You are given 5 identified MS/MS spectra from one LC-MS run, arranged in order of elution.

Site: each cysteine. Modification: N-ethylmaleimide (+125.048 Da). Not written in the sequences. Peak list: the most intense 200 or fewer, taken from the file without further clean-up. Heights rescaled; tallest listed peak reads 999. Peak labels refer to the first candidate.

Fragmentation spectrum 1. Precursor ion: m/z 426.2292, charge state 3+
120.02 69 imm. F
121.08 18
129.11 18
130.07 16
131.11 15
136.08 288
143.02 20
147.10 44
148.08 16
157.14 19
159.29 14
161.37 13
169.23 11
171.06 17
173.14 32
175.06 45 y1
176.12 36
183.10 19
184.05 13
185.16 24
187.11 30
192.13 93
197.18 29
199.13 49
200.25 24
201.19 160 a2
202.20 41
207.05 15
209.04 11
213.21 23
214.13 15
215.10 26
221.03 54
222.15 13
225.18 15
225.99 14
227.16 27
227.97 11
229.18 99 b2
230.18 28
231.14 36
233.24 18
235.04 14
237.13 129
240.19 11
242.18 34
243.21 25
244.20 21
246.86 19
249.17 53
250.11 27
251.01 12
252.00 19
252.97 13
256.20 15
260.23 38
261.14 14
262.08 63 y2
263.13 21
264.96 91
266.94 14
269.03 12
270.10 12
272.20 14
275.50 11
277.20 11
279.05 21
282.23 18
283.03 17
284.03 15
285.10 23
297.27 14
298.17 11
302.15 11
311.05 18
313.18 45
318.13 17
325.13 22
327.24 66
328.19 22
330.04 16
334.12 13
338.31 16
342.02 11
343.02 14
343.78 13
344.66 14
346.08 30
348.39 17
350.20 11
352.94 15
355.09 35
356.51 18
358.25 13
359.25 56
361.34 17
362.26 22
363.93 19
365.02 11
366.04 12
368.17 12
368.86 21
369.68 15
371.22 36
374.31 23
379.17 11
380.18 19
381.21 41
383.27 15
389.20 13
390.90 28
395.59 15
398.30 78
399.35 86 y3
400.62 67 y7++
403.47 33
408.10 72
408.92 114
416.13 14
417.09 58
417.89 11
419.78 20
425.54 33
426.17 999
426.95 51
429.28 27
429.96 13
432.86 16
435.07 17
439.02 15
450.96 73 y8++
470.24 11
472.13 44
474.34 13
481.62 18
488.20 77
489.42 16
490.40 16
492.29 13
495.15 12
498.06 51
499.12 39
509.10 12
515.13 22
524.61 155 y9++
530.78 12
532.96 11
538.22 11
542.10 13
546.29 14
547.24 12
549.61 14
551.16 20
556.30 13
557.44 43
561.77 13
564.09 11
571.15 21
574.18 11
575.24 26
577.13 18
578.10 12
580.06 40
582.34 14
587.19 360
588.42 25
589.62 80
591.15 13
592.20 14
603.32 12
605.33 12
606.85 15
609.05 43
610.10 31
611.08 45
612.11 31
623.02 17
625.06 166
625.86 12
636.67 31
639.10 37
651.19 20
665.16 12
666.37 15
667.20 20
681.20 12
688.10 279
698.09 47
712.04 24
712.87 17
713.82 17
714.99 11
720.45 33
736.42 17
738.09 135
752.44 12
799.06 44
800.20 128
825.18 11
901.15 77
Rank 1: VEFTSTLVHSR picked at isotope +1
Assignment confidence: 0.99
Chemical formula: C56H90N16O18 | Share of listed intensity explained: 11%

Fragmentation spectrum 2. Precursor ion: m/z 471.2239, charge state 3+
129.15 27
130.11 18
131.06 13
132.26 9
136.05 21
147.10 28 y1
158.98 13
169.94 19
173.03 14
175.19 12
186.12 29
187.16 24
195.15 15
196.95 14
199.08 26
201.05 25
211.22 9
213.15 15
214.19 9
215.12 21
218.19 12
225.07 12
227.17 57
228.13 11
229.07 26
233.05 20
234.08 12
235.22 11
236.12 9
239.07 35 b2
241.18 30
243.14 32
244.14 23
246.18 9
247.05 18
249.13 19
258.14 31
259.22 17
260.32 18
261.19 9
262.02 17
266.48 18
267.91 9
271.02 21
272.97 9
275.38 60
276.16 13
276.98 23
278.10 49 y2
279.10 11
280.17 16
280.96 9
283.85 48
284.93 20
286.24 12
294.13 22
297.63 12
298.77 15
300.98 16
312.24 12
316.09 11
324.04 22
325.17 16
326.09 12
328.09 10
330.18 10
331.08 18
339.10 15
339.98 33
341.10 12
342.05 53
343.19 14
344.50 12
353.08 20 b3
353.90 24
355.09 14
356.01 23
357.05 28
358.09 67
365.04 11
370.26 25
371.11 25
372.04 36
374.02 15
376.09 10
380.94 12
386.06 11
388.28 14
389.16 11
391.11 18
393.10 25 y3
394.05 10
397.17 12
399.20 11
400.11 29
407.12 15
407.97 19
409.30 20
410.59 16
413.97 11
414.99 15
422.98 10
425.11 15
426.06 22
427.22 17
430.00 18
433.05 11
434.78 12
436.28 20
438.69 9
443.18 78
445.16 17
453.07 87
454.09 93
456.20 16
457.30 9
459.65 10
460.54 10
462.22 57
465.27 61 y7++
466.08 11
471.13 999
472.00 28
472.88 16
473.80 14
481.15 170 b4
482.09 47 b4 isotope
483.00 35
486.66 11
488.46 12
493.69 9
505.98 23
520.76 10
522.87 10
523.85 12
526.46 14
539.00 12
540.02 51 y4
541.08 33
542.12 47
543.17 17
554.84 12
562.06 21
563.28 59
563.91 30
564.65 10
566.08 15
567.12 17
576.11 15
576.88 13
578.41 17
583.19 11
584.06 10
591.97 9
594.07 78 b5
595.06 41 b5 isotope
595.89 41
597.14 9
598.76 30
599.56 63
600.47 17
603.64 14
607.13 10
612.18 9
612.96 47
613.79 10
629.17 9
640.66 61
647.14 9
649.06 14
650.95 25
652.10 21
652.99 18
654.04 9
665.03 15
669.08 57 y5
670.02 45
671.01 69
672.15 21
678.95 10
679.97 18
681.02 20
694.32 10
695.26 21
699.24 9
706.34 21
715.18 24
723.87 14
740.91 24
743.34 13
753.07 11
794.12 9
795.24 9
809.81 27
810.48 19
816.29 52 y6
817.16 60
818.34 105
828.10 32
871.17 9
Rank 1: THNQLFEFDMK picked at isotope +2
Assignment confidence: 0.99
Chemical formula: C63H92N16O19S | Share of listed intensity explained: 13%

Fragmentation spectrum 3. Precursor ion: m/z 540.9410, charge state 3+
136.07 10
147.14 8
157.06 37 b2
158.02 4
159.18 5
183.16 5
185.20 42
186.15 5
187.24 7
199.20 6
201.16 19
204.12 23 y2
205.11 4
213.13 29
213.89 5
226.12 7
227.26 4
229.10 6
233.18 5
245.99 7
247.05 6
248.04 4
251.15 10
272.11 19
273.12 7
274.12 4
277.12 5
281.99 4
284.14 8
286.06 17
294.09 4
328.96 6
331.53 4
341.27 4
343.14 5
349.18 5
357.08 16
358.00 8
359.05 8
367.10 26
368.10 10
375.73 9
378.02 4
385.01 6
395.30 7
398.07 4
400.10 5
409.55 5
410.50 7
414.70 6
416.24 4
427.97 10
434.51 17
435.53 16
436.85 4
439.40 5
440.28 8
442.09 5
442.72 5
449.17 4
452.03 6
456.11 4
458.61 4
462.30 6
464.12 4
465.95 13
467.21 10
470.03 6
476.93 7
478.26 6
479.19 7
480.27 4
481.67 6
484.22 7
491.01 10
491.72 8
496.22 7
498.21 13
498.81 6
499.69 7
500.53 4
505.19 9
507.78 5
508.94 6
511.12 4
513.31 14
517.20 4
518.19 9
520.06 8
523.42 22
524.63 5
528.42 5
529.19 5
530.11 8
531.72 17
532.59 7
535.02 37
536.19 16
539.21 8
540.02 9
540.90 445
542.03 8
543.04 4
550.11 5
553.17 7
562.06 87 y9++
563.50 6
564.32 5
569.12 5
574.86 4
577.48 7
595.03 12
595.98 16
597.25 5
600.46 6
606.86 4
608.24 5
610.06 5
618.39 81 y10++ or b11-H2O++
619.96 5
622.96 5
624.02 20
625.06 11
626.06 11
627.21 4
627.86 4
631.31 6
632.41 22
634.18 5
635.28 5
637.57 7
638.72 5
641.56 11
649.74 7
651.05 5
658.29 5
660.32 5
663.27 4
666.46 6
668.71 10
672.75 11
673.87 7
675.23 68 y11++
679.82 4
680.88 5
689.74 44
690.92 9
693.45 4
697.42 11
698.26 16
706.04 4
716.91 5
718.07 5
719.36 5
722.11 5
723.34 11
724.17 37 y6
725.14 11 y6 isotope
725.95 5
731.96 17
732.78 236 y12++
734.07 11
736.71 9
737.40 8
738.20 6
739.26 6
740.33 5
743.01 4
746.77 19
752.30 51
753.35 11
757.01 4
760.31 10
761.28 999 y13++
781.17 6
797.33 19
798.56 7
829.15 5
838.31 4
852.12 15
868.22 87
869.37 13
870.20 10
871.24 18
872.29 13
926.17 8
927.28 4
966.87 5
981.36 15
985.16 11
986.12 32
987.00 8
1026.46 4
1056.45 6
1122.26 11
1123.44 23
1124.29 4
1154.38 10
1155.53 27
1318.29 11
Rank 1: VGDILHNFEEVYGK picked at isotope +1
Assignment confidence: 0.98
Chemical formula: C74H110N18O23 | Share of listed intensity explained: 41%

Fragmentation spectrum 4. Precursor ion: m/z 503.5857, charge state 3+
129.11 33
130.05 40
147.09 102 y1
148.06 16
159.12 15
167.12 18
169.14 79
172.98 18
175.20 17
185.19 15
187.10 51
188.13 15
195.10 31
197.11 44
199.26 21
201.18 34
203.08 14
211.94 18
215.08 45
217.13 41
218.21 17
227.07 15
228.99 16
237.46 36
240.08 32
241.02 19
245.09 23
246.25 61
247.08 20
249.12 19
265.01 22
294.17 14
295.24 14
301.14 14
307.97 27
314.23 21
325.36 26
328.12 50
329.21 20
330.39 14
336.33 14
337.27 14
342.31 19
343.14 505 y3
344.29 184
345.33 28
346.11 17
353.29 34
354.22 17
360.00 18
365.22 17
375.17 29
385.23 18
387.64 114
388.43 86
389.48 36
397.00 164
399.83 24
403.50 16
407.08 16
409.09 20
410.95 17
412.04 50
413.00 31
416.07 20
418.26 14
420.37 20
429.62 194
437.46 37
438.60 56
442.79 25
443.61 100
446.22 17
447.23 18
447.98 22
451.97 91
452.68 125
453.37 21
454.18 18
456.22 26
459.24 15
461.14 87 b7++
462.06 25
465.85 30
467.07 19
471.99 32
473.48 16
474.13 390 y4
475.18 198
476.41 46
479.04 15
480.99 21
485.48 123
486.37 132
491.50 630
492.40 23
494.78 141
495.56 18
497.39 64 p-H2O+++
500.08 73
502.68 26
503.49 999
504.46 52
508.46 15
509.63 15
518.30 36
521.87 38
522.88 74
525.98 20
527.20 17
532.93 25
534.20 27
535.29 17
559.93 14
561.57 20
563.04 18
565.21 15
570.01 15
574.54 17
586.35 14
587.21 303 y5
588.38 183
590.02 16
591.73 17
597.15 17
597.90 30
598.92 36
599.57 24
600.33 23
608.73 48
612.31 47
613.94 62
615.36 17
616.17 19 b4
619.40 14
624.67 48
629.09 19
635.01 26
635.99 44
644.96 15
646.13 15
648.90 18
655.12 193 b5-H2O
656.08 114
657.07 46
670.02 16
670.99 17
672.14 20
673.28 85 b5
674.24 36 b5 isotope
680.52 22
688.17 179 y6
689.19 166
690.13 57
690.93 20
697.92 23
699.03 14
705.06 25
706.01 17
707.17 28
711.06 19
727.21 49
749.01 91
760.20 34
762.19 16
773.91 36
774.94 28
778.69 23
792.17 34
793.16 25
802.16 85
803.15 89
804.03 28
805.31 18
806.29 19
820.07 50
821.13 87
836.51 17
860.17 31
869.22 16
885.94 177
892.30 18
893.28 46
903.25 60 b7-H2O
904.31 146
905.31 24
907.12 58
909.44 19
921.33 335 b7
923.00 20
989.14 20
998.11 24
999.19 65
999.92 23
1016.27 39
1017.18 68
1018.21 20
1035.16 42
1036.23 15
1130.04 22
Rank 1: EYHWGFTLMPVK picked at isotope +1
Assignment confidence: 0.99
Chemical formula: C73H102N16O17S | Share of listed intensity explained: 21%

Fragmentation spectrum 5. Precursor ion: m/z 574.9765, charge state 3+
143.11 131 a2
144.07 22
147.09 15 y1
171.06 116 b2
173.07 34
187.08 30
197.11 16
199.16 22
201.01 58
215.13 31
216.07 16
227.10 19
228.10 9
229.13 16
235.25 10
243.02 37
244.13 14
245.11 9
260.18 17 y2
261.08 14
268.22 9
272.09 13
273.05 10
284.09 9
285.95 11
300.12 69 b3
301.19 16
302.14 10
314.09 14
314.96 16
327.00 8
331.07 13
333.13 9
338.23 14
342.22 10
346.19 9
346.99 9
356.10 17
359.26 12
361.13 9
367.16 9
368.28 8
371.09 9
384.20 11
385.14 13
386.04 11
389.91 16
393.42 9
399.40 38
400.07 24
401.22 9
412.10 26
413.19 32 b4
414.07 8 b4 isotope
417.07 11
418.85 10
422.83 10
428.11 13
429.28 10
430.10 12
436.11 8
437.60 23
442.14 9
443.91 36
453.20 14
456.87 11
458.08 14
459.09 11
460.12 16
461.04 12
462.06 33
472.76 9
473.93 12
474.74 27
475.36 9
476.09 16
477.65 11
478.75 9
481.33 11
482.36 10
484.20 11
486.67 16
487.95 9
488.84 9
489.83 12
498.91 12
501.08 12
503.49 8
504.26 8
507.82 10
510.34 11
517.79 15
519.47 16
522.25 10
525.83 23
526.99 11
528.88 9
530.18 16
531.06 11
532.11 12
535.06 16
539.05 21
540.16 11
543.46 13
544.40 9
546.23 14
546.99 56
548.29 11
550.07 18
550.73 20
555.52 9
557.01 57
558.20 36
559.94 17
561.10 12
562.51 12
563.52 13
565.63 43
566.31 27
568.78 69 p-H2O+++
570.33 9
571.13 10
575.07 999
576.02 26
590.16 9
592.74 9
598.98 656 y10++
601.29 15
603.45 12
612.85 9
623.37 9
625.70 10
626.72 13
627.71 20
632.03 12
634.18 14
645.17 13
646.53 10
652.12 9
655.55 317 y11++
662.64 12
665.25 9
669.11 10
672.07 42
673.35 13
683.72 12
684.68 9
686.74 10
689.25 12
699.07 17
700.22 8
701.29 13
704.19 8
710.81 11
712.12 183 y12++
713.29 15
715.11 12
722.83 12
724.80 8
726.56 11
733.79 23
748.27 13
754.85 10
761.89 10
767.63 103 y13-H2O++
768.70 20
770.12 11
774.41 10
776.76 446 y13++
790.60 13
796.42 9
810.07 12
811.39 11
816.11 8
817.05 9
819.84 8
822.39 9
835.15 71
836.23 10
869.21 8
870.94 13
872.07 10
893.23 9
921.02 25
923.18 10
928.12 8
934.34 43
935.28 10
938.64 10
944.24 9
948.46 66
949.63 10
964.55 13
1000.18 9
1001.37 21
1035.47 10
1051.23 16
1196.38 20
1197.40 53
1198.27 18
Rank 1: GLEILPVEHMDEVLK picked at isotope +1
Assignment confidence: 0.99
Chemical formula: C77H128N18O24S | Share of listed intensity explained: 36%

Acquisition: The digestion used trypsin. Mass spectrometer: Orbitrap Fusion Lumos. Fragmentation method: HCD. Fragment tolerance: 0.5 m/z.